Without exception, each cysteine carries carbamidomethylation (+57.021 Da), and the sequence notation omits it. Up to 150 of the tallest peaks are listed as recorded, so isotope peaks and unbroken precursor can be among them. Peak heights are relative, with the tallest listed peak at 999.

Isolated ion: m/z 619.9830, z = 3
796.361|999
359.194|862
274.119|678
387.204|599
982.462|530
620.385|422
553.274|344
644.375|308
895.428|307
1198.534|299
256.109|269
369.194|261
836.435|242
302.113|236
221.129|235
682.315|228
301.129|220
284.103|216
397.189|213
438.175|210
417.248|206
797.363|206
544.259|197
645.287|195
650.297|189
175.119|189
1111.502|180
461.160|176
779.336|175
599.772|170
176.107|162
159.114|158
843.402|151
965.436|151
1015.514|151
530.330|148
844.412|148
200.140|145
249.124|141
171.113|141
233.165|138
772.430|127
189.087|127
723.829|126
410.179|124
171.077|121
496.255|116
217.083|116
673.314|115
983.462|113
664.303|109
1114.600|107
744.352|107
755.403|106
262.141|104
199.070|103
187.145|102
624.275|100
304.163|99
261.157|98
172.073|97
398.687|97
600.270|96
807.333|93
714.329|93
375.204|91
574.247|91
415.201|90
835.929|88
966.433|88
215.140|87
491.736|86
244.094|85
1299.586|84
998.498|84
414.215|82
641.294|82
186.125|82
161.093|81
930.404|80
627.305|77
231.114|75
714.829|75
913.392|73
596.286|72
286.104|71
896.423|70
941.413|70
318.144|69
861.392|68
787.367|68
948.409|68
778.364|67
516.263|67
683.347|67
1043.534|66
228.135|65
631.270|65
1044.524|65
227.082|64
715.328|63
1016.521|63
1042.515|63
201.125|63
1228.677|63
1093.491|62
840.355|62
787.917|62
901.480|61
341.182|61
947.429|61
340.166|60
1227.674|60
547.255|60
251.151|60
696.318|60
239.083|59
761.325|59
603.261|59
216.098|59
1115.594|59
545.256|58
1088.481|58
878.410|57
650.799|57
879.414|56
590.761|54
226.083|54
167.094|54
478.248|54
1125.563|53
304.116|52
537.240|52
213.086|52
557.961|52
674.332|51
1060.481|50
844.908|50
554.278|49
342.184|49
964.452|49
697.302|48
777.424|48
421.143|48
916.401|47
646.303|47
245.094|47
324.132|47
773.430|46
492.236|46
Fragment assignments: y1+ (175.119); y2+ (304.163); y3+ (417.248); y4+ (530.330); y5+ (644.375); y6+ (772.430); y7+ (901.480); y8+ (1015.514); y9+ (1114.600); y10+ (1227.674); b2+ (171.113); b5+ (631.270); b6+ (744.352); y6-NH3+ (755.403); y8-NH3+ (998.498); y6+ M+1 (773.430); y8+ M+1 (1016.521); y9+ M+1 (1115.594); y10+ M+1 (1228.677)
Possible peptides: {"AVCYHLVNEQNLIER": 0.90}
Monoisotopic mass: 1856.9203 Da
Precursor error: +3.7 ppm
Matched intensity: 11%
Bond coverage: 11 of 14
Neutral mass: 1856.927 Da
Residues whose order the peaks leave open: A1-V2, C3-H5

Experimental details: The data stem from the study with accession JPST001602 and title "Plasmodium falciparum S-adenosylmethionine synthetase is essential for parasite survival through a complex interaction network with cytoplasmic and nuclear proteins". Conditions of this sample: organism: Plasmodium falciparum; strain: NF54; extract: streptavidin pull-down of biotinylated proteins; method: nanoLC-MS/MS Orbitrap Exploris 480 DDA positive mode. Proteolysis was carried out with trypsin. Fragmentation mode: HCD.